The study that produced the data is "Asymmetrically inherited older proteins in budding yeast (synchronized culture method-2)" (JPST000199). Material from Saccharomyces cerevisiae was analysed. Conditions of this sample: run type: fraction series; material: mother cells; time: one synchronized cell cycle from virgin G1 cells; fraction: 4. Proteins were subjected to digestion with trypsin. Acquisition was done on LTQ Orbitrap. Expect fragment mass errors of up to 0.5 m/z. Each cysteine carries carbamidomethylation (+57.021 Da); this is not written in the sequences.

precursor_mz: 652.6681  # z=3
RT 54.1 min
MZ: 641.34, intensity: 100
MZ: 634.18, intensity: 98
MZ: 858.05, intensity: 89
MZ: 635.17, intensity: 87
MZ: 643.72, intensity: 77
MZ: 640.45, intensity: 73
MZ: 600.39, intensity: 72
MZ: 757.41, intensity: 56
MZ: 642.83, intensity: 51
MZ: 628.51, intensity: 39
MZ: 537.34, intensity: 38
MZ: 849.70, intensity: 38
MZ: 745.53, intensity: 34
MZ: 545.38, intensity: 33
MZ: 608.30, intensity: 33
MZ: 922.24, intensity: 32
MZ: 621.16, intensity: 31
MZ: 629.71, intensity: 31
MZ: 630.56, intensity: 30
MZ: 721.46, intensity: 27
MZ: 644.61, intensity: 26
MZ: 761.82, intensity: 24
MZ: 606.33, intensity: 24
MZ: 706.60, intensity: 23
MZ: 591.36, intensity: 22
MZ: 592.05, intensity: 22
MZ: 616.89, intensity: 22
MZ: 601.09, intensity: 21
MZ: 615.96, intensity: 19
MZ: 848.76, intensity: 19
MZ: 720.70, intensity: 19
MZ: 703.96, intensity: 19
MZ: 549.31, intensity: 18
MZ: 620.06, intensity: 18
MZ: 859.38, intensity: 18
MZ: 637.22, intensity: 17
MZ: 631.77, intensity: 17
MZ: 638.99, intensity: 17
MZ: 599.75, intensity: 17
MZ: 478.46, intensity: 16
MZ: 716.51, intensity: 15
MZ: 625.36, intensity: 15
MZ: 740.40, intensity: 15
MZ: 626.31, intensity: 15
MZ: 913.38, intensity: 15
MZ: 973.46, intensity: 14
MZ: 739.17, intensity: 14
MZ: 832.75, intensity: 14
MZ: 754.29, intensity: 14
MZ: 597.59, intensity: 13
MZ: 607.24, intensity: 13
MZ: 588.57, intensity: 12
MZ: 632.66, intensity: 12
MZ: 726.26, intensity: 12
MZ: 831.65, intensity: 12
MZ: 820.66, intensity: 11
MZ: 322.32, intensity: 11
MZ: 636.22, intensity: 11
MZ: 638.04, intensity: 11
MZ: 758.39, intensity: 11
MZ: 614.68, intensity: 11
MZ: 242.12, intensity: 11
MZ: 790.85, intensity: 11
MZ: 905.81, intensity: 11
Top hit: IQKEEEPENNTVIEGVK [firm, 99%]
Modifications: none | Elemental formula: C83H138N22O32 | Mass error: -1.2 ppm | Matched intensity: 26% | Backbone bonds with an ion: 8 of 16 | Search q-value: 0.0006 | Taxon: Saccharomyces cerevisiae | Observed mass: 1954.982 Da | Residues whose order the peaks leave open: K3-E5, P7-N9, T11-V12, I13-V16
Fragment matches:
| m/z | ion |
|---|---|
| 858.05 | y15^2 |
| 600.39 | y11^2 |
| 757.41 | b6 |
| 628.51 | b5 |
| 745.53 | y7 |
| 545.38 | y5 |
| 922.24 | y16^2 |
| 606.33 | b10^2 |
| 706.60 | b12^2 |
| 549.31 | b9^2 |
| 740.40 | b6-NH3 |
| 758.39 | b6 isotope |
| 242.12 | b2 |
| 905.81 | b16^2 |